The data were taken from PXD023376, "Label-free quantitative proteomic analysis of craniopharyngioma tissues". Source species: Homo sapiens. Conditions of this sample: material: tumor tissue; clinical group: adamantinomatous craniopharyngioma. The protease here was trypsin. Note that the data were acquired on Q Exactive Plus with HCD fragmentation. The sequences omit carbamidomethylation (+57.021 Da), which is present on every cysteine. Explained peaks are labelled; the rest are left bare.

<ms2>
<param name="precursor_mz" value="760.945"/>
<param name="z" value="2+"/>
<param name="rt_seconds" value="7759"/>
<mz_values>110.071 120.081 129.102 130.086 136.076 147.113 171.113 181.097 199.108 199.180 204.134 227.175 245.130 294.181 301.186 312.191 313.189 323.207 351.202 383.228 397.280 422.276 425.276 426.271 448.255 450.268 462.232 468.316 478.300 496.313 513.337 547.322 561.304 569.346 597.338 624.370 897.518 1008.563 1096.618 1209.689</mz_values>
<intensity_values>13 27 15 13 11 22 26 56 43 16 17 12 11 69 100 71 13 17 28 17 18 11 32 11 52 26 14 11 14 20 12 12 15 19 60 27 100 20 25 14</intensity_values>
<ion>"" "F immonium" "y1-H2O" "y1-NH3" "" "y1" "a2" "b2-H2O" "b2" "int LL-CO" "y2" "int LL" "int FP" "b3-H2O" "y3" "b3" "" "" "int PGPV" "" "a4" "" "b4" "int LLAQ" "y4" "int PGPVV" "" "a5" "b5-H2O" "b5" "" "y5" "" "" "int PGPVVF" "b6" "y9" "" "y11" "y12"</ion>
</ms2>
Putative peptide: PTLLAQPGPVVFPGK
Probability correct: 99%
Chemical formula: C73H117N17O18
Organism: Homo sapiens
Order taken from the database: P1-T2, P7-V10